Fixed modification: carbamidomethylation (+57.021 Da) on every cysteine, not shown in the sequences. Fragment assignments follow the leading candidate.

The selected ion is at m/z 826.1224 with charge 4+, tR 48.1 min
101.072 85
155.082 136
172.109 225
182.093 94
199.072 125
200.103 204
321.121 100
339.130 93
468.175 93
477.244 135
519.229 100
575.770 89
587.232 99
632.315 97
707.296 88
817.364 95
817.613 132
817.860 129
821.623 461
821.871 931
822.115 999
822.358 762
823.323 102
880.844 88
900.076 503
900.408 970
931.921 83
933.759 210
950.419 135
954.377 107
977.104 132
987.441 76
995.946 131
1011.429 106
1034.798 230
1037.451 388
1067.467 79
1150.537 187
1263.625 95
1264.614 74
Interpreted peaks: 477.244 y5; 707.296 y7 +DD; 950.419 y9 +KD; 1037.451 y10 +S; 519.229 y10^2+; 1150.537 y11 +I; 575.770 y11^2+; 1263.625 y12 +L; 632.315 y12^2+; 900.076 y25^3+; 933.759 y26^3+ +T; 1034.798 y29^3+ +SSE; 200.103 b2 +QA; 182.093 b2-H2O; 587.232 b6-NH3; 823.323 b16-H2O^2+; 880.844 b17-H2O^2+; 954.377 b18-H2O^2+; 1067.467 b20-H2O^2+; 101.072 a1; 172.109 a2; 821.623 p-H2O^4+; 821.871 p-NH3^4+; 155.082 internal-PG; 822.115 p-NH3^4+ 13C; 900.408 y25^3+ 13C
Putative peptide: QASSETPGCTDRGNSDDFILISKDDDGSSAR
Assignment confidence: probable
Alternatives: nothing close
Elemental formula: C131H209N41O57S | Theoretical neutral mass: 3300.4437 Da | Error: +5.1 ppm | Bonds covered: 9 of 30

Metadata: Sample source (organism): Homo sapiens. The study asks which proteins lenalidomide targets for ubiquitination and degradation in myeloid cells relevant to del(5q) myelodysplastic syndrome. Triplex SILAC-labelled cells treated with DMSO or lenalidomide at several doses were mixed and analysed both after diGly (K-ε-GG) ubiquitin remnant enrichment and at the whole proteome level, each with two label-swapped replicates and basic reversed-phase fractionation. Experimental condition: extract: whole proteome; method: triplex SILAC (light/medium/heavy), basic reversed-phase fractionation, Q Exactive; silac mix: light DMSO, medium lenalidomide 1 uM, heavy lenalidomide 10 uM; fraction: 12. The proteins were cleaved with trypsin. Fragmentation: HCD.